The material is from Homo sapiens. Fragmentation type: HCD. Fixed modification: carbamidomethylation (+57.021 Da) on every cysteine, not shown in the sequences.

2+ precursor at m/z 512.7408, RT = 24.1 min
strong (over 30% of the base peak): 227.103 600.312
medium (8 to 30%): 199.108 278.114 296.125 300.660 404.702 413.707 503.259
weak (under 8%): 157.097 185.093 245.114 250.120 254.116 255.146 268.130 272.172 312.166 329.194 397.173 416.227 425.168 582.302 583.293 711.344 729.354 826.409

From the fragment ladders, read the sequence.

The precursor's neutral mass is 1023.467 Da, given m/z 512.7408 and charge 2+.

With water plus a proton (19.018) as the starting point, the y ladder from the C-terminus reads:
y2 272.172: +253.154 = a gap that fits P + R (order open)
y3 329.194: +57.022 = G
y4 416.227: +87.033 = S
y5 503.259: +87.032 = S
y6 600.312: +97.053 = P
y7 729.354: +129.042 = E
y8 826.409: +97.055 = P
Last y -> MH+ (whole peptide): 198.07 = residues not identified by this step

Reading the b ions from the N-terminus, with a proton (1.007) as the start:
b(n) 296.125: +295.118 = residues not identified by this step
b(n) 425.168: +129.043 = E

Reading, N- to C-terminus: (198.07 Da)PEPSSG(253.154 Da) (unresolved stretches are given as masses).

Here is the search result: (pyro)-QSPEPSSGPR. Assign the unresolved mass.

198.07 = (pyro)-QS (calculated 198.064)
253.154 = PR (calculated 253.154)
Whole peptide: calculated 1023.462 Da, measured 1023.467.

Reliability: 0.99
Peak identities: 157.097 (int(SP-28)), 185.093 (int(SP)), 199.108 (int(PE-28)), 227.103 (int(PE)), 255.146 (y2-17), 268.130 (a3), 272.172 (y2), 278.114 (b3-18), 296.125 (b3), 300.660 (y6(2+)), 312.166 (y3-17), 329.194 (y3), 397.173 (a4), 404.702 (y8-18(2+)), 413.707 (y8(2+)), 416.227 (y4), 425.168 (b4), 503.259 (y5), 582.302 (y6-18), 600.312 (y6), 711.344 (y7-18), 729.354 (y7), 826.409 (y8)